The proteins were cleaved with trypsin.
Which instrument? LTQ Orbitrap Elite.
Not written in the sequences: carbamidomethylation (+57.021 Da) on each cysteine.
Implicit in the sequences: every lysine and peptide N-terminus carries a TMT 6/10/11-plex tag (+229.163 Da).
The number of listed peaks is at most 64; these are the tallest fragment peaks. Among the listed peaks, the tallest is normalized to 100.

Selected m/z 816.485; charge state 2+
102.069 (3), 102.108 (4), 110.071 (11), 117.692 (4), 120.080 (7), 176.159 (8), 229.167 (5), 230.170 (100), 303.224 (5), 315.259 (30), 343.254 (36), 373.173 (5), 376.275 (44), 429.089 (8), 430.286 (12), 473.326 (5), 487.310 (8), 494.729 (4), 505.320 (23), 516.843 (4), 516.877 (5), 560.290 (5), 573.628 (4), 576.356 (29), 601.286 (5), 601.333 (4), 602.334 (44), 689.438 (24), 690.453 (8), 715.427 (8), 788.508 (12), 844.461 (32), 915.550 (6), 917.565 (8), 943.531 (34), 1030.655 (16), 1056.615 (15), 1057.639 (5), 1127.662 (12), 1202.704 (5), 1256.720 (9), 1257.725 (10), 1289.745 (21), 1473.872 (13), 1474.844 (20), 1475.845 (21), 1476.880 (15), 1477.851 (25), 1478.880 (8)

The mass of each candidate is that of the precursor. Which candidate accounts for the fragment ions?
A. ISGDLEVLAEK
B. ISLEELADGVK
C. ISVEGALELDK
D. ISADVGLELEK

A
Matches among the b and y ions: 15 for A, 4 for B, 6 for C and 8 for D.

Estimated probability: 99%
Fragment annotation: cleaved tag 230.170 | a1 315.259 | b1 343.254 | internal SGDL 373.173 | y1 376.275 | b2 430.286 | b3 487.310 | y2 505.320 | y3 576.356 | b4 602.334 | y4 689.438 | b5 715.427 | y5 788.508 | b6 844.461 | y6 917.565 | b7 943.531 | b8 1056.615 | b9 1127.662